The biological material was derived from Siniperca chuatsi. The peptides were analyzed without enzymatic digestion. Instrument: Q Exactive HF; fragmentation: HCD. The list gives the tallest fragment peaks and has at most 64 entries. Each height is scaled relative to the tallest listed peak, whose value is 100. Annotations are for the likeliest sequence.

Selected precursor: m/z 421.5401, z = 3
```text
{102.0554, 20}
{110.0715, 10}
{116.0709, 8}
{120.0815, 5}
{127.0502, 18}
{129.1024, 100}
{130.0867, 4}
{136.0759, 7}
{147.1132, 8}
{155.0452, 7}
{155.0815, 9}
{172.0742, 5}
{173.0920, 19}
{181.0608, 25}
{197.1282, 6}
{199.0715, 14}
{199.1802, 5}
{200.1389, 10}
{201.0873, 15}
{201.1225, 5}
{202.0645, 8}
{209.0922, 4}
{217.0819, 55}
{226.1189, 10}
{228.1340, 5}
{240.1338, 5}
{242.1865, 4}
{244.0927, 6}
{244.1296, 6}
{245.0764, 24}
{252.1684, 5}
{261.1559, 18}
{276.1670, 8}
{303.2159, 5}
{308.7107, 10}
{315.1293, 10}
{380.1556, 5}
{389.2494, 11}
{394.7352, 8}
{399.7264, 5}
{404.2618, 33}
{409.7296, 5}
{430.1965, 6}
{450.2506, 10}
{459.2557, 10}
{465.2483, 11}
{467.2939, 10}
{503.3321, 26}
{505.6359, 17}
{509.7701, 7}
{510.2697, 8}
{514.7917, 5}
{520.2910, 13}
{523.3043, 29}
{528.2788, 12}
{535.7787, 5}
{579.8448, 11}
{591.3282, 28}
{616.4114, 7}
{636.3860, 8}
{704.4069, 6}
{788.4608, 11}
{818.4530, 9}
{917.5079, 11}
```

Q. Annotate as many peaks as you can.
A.
147.1132 → y1 +K
261.1559 → y3 +GG
389.2494 → y4 +K
520.2910 → y5 +M
591.3282 → y6 +A
704.4069 → y7 +L
818.4530 → y8 +N
409.7296 → y8(2+)
509.7701 → y10(2+) +AE
245.0764 → b2 +DE
129.1024 → y1-H2O
130.0867 → y1-NH3
244.1296 → y3-NH3
465.2483 → y9-H2O(2+)
217.0819 → a2
315.1293 → AEN internal
102.0554 → imm E
510.2697 → y10(2+) iso1

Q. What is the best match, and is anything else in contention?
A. DEAENLAMKGGK (very strong)

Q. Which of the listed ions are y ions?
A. y1, y3, y4, y5, y6, y7, y8 and y10.

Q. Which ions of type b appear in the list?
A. b2.